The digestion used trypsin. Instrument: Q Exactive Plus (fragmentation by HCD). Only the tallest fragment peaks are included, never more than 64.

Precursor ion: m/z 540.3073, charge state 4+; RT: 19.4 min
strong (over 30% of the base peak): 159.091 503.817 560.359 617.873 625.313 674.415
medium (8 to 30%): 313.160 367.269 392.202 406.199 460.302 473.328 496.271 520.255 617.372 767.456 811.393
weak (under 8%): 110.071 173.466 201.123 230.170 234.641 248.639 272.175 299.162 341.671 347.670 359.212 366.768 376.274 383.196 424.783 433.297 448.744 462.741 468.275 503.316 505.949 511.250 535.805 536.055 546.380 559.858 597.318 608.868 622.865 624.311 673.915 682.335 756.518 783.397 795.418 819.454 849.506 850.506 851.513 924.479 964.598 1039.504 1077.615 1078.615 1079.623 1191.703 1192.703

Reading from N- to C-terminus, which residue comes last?
K (lysine).

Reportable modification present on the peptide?
Yes. Modification list: a TMT 6/10/11-plex tag on the N-terminus, a TMT 6/10/11-plex tag on K11 and a TMT 6/10/11-plex tag on K12.

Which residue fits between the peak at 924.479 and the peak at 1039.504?
A gap of 115.025 fits aspartate (D), residue mass 115.027.

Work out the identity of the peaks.
y1 +K[+229.1629] = 376.274, y2^2 +K[+229.1629] = 367.269, y3^2 +D = 424.783, y4^2 +A = 460.302, y5^2 +S = 503.817, y6^2 +I = 560.359, y7^2 +D = 617.873, y8^2 +I = 674.415, y9^2 +W = 767.456, b1 +[+229.1629]-E = 359.212, b2 +H = 496.271, b2^2 = 248.639, b3 +E = 625.313, b3^2 = 313.160, b4 +W = 811.393, b4^2 = 406.199, b5 +I = 924.479, b5^2 = 462.741, b6 +D = 1039.504, b6^2 = 520.255, y7-H2O^2 = 608.868, b6-H2O^2 = 511.250, a2 = 468.275, a3 = 597.318, a4 = 783.397, precursor-H2O^4 = 535.805, precursor-NH3^4 = 536.055, internal IS = 201.123, immonium H = 110.071, immonium W = 159.091, whole tag = 230.170

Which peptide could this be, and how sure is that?
[+229.1629]-EHEWIDISADK[+229.1629]K[+229.1629], 99%

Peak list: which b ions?
b1, b2, b3, b4, b5 and b6.

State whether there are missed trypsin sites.
Cleavage was missed after K11, for a total of 1.